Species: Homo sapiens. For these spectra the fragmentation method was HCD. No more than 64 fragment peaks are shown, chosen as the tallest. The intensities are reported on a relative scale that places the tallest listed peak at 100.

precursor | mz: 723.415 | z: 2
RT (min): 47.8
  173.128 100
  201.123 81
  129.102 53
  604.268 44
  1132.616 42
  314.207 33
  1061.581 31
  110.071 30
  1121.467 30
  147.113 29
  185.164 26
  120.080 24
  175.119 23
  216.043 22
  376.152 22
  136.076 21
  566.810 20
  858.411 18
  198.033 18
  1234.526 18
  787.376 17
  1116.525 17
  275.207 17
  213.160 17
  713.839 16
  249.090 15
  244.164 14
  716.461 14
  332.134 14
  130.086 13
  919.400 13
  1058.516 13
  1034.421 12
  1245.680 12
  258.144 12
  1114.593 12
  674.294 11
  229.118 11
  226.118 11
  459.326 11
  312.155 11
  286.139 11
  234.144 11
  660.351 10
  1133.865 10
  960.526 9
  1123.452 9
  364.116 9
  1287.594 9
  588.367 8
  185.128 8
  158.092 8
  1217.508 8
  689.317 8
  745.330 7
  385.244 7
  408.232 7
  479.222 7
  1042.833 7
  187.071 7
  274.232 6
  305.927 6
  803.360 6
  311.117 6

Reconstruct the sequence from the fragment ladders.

Neutral precursor mass: 1444.815 Da, from m/z 723.415 at charge 2+.

y series, reading in from the C-terminus, initial value water plus a proton (19.018):
y1 147.113: +128.095 = K
y2 275.207: +128.094 = K
y4 459.326: +184.119 = a mass that would fit A + L/I
y5 588.367: +129.041 = E
y6 716.461: +128.094 = K
y8 960.526: +244.065 = a mass that would fit D + E
y9 1061.581: +101.055 = T
y10 1132.616: +71.035 = A
y11 1245.680: +113.064 = L/I
From the last y ion to the whole peptide (MH+): 200.14 = residues not identified by this step

For the b series, read from the N-terminus and start from a proton (1.007):
b2 201.123: +200.116 = a mass that would fit L/I + S, or T + V
b3 314.207: +113.084 = L/I
b4 385.244: +71.037 = A
b? 1058.516: +673.272 = residues not identified by this step
From the last b ion to the whole peptide (MH+ - H2O): 369.30 = residues not identified by this step

b 1058.516 plus y 459.326 differs from the neutral mass plus two protons by 71.01 = A
b 1058.516 plus y 275.207 differs from the neutral mass plus two protons by 113.11 = L/I

Sequence with mass gaps: <gap 200.116>LAT<gap 244.065>KEALKK. Each L may be isoleucine.

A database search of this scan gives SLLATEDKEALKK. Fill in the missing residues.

200.116 Da is SL, whose residues add up to 200.116.
244.065 Da is ED, whose residues add up to 244.070.
Whole peptide: calculated 1444.814 Da, measured 1444.815.

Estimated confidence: 99%
Ions assigned: y_1+ 147.113, y_2+ 275.207, y_4+ 459.326, y_5+ 588.367, y_6+ 716.461, y_8+ 960.526, y_9+ 1061.581, y_10+ 1132.616, y_10++ 566.810, y_11+ 1245.680, b_2+ 201.123, b_3+ 314.207, b_4+ 385.244, b_10+ 1058.516, y_1-H2O+ 129.102, y_1-NH3+ 130.086, y_10-H2O+ 1114.593, a_2+ 173.128